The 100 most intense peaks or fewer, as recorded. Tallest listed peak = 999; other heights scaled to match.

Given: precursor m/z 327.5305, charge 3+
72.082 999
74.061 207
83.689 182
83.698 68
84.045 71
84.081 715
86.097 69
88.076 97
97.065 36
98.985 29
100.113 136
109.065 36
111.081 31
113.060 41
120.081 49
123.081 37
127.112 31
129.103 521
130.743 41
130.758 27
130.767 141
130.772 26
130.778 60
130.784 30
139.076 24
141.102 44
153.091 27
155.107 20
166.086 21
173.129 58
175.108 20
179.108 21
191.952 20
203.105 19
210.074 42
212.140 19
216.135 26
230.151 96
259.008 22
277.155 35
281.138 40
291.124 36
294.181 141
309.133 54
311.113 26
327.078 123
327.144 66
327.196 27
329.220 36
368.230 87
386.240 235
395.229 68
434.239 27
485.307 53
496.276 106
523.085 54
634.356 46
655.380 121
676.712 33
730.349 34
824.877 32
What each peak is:
ion	m/z
Imm-V	72.082
Imm-K-NH3	84.081
b4	386.240
Imm-T	74.061
y2	294.181
y4	496.276
b4-H2O	368.230
Imm-L/I	86.097
y3	395.229
b5	485.307
Imm-F	120.081
y6-H2O	634.356
b3	329.220
y2-NH3	277.155
b2	216.135
y1	166.086
Putative IDs:
#1 KSLGVTTKF (confidence 0.99)
Calculated mass: 979.5702 Da | Mass error: -0.6 ppm | Intensity explained: 51% | Cleavages seen: 7 of 8 | Source protein: Lysophospholipase-like protein 1 (LYPLAL1, Q5VWZ2) | Organism: Homo sapiens | Order taken from the database: K1-S2

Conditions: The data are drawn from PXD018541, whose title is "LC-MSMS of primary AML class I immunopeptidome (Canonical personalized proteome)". The material is from Homo sapiens. Recorded for this sample: material: leukemic blasts; clinical group: acute myeloid leukemia; extract: MHC class I peptides. Protease treatment was omitted before the peptides were measured. Mass spectrometer used: Q Exactive HF.